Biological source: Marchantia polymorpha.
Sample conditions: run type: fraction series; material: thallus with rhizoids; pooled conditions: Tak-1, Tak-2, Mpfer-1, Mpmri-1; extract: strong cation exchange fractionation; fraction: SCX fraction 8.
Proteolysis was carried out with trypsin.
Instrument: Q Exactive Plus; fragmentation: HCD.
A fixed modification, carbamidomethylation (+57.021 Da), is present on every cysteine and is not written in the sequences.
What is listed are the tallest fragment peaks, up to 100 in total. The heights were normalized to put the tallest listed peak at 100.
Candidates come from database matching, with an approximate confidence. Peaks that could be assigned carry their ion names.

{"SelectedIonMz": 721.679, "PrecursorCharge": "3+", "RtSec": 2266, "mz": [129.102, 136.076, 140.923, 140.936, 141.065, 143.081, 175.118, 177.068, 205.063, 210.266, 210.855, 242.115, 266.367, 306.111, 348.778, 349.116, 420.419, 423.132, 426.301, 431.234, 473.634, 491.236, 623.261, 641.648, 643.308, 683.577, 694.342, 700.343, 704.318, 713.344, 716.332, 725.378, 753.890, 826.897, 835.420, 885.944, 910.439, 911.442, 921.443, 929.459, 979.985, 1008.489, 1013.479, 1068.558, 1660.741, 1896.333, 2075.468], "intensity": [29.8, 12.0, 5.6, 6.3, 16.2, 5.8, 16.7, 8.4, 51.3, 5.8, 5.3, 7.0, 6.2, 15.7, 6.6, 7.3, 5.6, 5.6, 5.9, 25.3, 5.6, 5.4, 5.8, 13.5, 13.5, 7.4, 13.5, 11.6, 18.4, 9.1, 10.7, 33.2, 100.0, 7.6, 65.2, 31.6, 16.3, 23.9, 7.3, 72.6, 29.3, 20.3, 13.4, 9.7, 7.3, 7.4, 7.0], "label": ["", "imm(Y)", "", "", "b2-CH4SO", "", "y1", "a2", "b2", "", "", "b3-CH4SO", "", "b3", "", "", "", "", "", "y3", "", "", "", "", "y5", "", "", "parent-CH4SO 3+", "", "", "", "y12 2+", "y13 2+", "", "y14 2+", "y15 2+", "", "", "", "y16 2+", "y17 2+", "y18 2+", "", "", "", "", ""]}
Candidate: M[Oxidation]GTSTYGPQRPLSQPDQQR, near certain
Modified residues: oxidation on M1; Calculated mass: 2162.0175 Da; Bonds covered: 10 of 18; Measured neutral mass: 2162.015 Da